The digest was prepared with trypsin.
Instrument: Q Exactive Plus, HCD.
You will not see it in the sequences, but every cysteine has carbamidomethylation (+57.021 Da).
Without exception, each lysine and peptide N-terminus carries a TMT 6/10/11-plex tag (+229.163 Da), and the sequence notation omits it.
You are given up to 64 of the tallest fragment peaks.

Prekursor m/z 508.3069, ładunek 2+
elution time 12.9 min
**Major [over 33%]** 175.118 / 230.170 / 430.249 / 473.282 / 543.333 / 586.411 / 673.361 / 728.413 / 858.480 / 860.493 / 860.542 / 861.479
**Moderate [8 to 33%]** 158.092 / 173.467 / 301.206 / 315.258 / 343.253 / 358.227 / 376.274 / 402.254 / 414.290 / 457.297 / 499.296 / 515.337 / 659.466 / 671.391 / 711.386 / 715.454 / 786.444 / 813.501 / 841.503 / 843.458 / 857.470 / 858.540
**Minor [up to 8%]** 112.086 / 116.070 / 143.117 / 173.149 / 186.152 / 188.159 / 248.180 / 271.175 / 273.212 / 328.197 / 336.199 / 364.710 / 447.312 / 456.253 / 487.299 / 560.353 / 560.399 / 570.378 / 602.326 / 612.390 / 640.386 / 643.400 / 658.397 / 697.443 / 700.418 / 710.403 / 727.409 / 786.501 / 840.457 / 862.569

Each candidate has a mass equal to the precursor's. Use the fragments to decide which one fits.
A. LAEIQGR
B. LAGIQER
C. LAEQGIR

C, i.e. LAEQGIR. Matched b and y ions stand at 8 for A, 6 for B and 10 for C.

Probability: 0.99
Assignments: 175.118: y1; 473.282: y4; 602.326: y5; 673.361: y6; 343.253: b1; 414.290: b2; 543.333: b3; 671.391: b4; 728.413: b5; 841.503: b6; 158.092: y1-NH3; 271.175: y2-NH3; 328.197: y3-NH3; 456.253: y4-NH3; 710.403: b5-H2O; 711.386: b5-NH3; 315.258: a1; 515.337: a3; 643.400: a4; 700.418: a5; 813.501: a6; 112.086: immonium R-NH3; 230.170: cleaved tag